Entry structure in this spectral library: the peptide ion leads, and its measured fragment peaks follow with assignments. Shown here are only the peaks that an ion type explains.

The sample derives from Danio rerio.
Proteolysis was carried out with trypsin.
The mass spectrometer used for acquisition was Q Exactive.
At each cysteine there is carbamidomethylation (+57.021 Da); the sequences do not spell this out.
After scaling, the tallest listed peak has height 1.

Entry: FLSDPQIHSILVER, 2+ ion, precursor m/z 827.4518
(120.081 0.62) [immonium F]
(173.128 0.16) [internal LS-CO]
(175.118 0.43) [y1]
(201.123 0.22) [internal LS]
(226.117 0.62) [internal PQ]
(229.117 0.19) [internal VE]
(233.164 0.59) [a2]
(261.158 0.24) [b2]
(596.345 1.00) [y10++]
(697.366 0.16) [y12++]
(716.427 0.41) [y6]
(853.492 0.75) [y7]
(966.571 0.36) [y8]
(1094.628 0.16) [y9]
(1191.678 0.77) [y10]
(1393.735 0.20) [y12]
Match confidence: confident